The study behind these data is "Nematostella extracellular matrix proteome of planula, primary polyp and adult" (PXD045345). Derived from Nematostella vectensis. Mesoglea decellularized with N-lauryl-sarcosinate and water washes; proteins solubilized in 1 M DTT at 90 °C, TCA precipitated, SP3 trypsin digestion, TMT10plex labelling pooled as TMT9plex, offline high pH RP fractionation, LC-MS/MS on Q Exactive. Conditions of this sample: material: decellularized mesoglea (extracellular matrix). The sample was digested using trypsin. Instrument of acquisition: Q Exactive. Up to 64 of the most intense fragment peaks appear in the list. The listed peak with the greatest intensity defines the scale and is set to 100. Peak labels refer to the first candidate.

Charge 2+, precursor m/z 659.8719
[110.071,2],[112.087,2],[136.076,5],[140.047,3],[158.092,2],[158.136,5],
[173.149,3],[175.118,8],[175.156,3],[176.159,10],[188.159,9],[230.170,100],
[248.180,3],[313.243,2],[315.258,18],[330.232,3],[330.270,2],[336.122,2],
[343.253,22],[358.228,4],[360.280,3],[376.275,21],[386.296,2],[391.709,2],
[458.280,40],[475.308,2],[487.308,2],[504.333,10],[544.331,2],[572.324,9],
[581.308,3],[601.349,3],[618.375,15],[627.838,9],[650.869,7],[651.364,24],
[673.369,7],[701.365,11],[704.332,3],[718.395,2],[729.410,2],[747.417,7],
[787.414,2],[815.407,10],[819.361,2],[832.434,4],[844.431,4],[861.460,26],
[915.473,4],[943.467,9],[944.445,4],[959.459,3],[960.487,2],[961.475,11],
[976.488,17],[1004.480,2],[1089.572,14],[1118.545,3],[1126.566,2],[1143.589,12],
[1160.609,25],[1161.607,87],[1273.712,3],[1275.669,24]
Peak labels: 230.170 = cleaved tag; 315.258 = a1; 343.253 = b1; 376.275 = y1; 458.280 = b2; 487.308 = y2-NH3; 504.333 = y2; 544.331 = a3; 572.324 = b3; 601.349 = y3-NH3; 618.375 = y3; 650.869 = prec-H2O^2+; 673.369 = a4; 701.365 = b4; 729.410 = y4-H2O; 747.417 = y4; 787.414 = a5; 815.407 = b5; 844.431 = y5-NH3; 861.460 = y5; 915.473 = a6; 943.467 = b6; 959.459 = y6-NH3; 976.488 = y6
Match: (tmt)-LDNENQK(tmt)
Est. probability: 99%
Modified residues: a TMT 6/10/11-plex tag on the N-terminus and a TMT 6/10/11-plex tag on K7; Formula: C50[13C]8H97N13[15N]2O19; Theoretical neutral mass: 1317.7294 Da; Error: -0.1 ppm; Matched intensity: 53%; Cleavages seen: 6 of 6; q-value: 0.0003; Protein's organism: Nematostella vectensis; Neutral mass: 1317.729 Da